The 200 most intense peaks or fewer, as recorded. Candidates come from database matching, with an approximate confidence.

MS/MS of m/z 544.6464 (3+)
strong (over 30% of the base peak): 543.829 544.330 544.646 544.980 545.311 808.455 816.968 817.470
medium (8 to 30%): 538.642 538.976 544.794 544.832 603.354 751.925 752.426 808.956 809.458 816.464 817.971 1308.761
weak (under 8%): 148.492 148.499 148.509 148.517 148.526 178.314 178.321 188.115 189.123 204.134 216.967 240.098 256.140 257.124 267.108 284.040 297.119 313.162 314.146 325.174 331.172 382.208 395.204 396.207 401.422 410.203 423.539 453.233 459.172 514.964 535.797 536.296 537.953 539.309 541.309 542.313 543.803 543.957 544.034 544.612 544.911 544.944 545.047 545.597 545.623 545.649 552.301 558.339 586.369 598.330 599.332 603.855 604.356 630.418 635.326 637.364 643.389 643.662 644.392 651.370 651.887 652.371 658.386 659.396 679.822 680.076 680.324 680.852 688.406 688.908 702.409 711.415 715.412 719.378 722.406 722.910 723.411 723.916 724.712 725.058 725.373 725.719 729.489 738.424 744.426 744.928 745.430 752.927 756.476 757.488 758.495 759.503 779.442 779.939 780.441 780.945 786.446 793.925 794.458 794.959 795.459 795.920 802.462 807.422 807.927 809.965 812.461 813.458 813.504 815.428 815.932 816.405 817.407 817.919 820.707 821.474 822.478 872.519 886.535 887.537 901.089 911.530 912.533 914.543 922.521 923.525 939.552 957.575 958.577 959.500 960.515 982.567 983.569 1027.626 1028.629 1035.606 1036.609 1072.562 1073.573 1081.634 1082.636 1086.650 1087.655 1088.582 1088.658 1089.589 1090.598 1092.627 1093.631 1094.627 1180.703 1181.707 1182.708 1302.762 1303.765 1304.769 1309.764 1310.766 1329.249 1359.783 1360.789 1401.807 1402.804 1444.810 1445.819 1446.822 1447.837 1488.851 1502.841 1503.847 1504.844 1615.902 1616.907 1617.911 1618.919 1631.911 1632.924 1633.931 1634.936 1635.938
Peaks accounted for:
  188.115 z2+
  189.123 z2+H+
  204.134 y2+
  240.098 b2-NH3+
  257.124 b2+
  297.119 b3-NH3+
  314.146 b3+
  325.174 z3+
  331.172 c3+
  410.203 b4-NH3+
  453.233 z4+
  538.642 precursor-H2O+++
  538.976 precursor-H2O+++ M+1
  539.309 precursor-H2O+++ M+2
  541.309 c5+
  542.313 c5+ M+1
  544.646 precursor+++
  552.301 z5+
  598.330 c6+
  599.332 c6+ M+1
  603.354 y12++
  603.855 y12++ M+1
  604.356 y12++ M+2
  651.370 z6+
  651.887 z13++
  652.371 z6+ M+1
  688.406 y14++
  688.908 y14++ M+1
  711.415 c7+
  722.406 z7+
  723.411 z7+H+
  738.424 y7+
  744.426 z15++
  744.928 z15++ M+1
  745.430 z15++ M+2
  751.925 c15++
  752.426 c15++ M+1
  752.927 c15++ M+2
  816.464 precursor++
  821.474 z8+
  822.478 z8+H+
  911.530 c9+
  912.533 c9+ M+1
  922.521 z9+
  923.525 z9+H+
  982.567 c10+
  983.569 c10+ M+1
  1035.606 z10+
  1036.609 z10+H+
  1081.634 c11+
  1082.636 c11+ M+1
  1092.627 z11+
  1093.631 z11+H+
  1094.627 z11+H+ M+1
  1180.703 c12+
  1181.707 c12+ M+1
  1182.708 c12+ M+2
  1302.762 z13+
  1303.765 z13+H+
  1304.769 z13+H+ M+1
  1308.761 c13+
  1309.764 c13+ M+1
  1310.766 c13+ M+2
  1359.783 z14+
  1360.789 z14+H+
  1444.810 c14-H+
  1445.819 c14+
  1446.822 c14+ M+1
  1447.837 c14+ M+2
  1488.851 z15+H+
  1502.841 c15+
  1503.847 c15+ M+1
  1504.844 c15+ M+2
  1631.911 precursor+
Proposed sequence: QQGIPGLTVAVVQHGK - confident
PTMs: none
Molecular formula: C72H122N22O21
Precursor mass error: +1.2 ppm
Explained intensity: 35%
Bond coverage: 15 of 15
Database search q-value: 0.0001
Precursor neutral mass: 1630.917 Da
Residues the ladder does not order: none

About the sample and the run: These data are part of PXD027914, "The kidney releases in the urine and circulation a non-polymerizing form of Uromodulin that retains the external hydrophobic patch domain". Sample details: organism: Homo sapiens; method: Orbitrap Fusion Lumos, trypsin digest, EThcD. The proteins were cleaved with trypsin. How were the ions fragmented? By EThcD.